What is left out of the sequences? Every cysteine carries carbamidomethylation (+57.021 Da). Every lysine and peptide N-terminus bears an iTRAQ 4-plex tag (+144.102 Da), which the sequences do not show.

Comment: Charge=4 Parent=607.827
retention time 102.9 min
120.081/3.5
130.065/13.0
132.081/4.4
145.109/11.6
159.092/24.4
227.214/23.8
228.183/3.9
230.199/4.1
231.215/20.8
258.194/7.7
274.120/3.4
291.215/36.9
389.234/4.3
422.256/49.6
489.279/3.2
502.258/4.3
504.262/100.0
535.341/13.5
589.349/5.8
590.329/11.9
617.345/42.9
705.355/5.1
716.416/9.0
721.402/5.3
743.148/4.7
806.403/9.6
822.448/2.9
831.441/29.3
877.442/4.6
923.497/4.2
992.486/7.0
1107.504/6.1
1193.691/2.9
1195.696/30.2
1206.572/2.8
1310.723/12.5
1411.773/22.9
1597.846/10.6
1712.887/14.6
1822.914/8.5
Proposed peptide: LMDIVDWTDKTTDALMK [0.99]
Mods: only the fixed ones
Calculated mass: 2427.2755 Da
Share of listed intensity explained: 80%
Bond coverage: 16 of 16
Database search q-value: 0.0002
Observed mass: 2427.279 Da
Peak labels:
- 504.262: b3
- 422.256: y2
- 617.345: b4
- 291.215: y1
- 1195.696: y8
- 831.441: b6
- 159.092: immonium W
- 1411.773: y10
- 1712.887: y12
- 535.341: y3
- 1310.723: y9
- 590.329: int. TDKT
- 145.109: intact tag
- 1597.846: y11
- 716.416: b5
- 1822.914: b13
- 258.194: b1
- 589.349: y4-NH3
- 721.402: y5
- 389.234: b2
- 923.497: y7
- 230.199: a1
- 489.279: int. TDK
- 822.448: y6

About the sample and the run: Sampled organism(s): Neisseria gonorrhoeae. Experimental condition: material: cells; medium: GC agar; time: 20 h growth; extract: whole-cell lysate, tryptic peptides; itraq channels: reference strain ATCC 49226 (114) and three cephalosporin-resistant clinical isolates (115, 116, 117). The protease here was trypsin. MS used: Q Exactive.